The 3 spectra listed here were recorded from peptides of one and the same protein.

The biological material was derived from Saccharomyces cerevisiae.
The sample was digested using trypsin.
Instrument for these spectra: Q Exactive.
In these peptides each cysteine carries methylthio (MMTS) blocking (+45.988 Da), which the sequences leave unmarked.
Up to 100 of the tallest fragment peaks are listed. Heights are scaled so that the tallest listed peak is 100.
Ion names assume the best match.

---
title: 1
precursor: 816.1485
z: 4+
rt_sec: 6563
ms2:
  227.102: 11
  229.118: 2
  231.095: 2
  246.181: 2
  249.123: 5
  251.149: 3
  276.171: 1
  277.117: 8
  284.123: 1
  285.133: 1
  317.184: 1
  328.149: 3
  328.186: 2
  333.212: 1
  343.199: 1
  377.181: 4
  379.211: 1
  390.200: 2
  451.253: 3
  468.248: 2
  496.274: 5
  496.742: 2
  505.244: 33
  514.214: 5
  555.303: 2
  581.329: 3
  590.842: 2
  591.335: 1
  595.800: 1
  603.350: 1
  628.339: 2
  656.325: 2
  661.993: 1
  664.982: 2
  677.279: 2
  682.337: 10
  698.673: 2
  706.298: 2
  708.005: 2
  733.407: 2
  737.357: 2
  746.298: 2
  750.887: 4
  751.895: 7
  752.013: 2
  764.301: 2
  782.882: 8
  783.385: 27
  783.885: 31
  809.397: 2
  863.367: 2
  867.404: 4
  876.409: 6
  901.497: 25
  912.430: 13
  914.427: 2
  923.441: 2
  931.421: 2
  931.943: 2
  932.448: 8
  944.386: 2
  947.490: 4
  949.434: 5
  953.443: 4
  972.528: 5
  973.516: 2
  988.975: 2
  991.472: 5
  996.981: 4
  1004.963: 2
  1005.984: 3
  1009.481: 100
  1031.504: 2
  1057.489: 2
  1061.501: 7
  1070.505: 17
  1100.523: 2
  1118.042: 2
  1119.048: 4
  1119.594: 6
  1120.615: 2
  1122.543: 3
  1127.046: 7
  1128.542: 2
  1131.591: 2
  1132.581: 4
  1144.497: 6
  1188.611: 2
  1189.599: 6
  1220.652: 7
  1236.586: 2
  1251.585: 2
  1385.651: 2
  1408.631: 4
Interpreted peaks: 227.102 is int(PE), 229.118 is int(DI), 231.095 is b2, 246.181 is y2, 249.123 is int(FE-CO), 276.171 is int(FK), 277.117 is int(FE), 284.123 is b3-H2O, 328.149 is int(PET), 328.186 is int(VDI), 333.212 is y3, 343.199 is int(DKV), 390.200 is int(IFE), 496.274 is y4, 505.244 is y9++, 514.214 is int(PETGE), 677.279 is int(PETGEY), 682.337 is y6, 706.298 is b6, 783.385 is y7, 783.885 is y27++++, 809.397 is b14-H2O++, 867.404 is b15-NH3++, 912.430 is y8, 923.441 is b16-H2O++, 932.448 is b16++, 953.443 is b8-H2O, 991.472 is y9-H2O, 996.981 is b17-H2O++, 1005.984 is b17++, 1009.481 is y9, 1061.501 is b18-H2O++, 1070.505 is b18++, 1118.042 is b19-H2O++, 1127.046 is b19++, 1408.631 is b12
Putative peptide: ETAEQFKHQHGDKVDIFEIPETGEYSVK [confident, 99%]

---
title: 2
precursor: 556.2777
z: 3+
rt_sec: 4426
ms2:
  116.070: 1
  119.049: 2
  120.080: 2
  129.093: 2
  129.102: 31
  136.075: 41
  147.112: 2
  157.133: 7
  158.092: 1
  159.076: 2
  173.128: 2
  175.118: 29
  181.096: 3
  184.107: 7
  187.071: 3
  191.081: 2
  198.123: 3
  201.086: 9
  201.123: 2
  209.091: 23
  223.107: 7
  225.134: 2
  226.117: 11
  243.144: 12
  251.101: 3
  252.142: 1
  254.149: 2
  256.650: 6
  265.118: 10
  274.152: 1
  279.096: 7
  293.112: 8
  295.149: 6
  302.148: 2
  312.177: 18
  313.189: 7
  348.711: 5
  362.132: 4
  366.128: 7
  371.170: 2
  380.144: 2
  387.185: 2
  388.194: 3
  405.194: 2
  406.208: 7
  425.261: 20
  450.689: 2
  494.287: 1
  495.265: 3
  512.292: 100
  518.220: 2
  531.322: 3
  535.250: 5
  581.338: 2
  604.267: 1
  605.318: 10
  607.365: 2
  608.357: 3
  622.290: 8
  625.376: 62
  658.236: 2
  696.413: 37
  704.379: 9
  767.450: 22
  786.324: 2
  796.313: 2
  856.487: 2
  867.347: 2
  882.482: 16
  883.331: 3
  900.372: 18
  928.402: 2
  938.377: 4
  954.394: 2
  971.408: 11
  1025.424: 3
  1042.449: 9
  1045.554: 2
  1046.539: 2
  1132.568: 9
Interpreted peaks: 136.075 is immonium Y, 158.092 is y1-NH3, 159.076 is int(DA-CO), 173.128 is int(LS-CO), 175.118 is y1, 187.071 is int(DA), 201.123 is int(LS), 223.107 is int(SY-CO), 225.134 is b2-H2O, 226.117 is b2-NH3, 243.144 is b2, 251.101 is int(SY), 256.650 is y4++, 265.118 is int(YE-CO), 279.096 is int(YD), 293.112 is int(YE), 295.149 is y2-NH3, 312.177 is y2, 313.189 is y5++, 348.711 is y6++, 362.132 is int(YES-H2O), 366.128 is int(SYD), 380.144 is int(YES), 388.194 is b3-H2O, 406.208 is b3, 425.261 is y3, 450.689 is b7++, 494.287 is y4-H2O, 495.265 is y4-NH3, 512.292 is y4, 518.220 is b4-NH3, 535.250 is b4, 604.267 is b5-H2O, 607.365 is y5-H2O, 625.376 is y5, 696.413 is y6, 767.450 is y7, 882.482 is y8, 900.372 is b7, 971.408 is b8, 1025.424 is b9-NH3, 1042.449 is b9, 1132.568 is y10
Putative peptide: NKYESYDAALSLHR [fairly confident, 95%]

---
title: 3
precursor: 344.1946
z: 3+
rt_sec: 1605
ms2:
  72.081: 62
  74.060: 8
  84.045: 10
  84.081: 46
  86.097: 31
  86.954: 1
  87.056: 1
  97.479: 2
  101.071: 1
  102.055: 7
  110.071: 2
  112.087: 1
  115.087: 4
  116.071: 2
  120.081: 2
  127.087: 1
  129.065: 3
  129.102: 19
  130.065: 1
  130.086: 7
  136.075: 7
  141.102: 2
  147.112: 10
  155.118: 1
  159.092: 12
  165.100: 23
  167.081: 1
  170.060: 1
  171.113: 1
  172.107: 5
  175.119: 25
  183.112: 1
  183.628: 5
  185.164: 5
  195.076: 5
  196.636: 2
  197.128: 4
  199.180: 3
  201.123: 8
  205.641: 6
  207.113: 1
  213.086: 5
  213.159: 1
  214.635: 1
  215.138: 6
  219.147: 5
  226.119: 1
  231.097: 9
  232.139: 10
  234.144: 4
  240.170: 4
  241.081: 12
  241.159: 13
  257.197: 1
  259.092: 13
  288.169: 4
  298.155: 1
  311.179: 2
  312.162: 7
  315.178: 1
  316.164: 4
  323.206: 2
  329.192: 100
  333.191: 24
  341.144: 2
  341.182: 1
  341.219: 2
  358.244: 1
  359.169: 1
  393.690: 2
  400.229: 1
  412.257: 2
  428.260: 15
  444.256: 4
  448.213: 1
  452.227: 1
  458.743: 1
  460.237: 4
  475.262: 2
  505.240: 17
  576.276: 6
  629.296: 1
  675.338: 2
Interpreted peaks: 74.060 is y1++, 84.081 is immonium K-NH3, 129.102 is b2++, 130.086 is y1-NH3, 147.112 is y1, 159.092 is immonium W, 171.113 is b3-NH3++, 219.147 is b4-H2O++, 240.170 is b2-NH3, 257.197 is b2, 315.178 is y2-H2O, 316.164 is y2-NH3, 333.191 is y2, 341.182 is b7-NH3++, 341.219 is b3-NH3, 358.244 is b3, 448.213 is y3, 505.240 is y4, 576.276 is y5
Putative peptide: KKTPAGDWK [confident, 99%]

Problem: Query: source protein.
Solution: Fatty acid synthase subunit alpha (FAS2, P19097).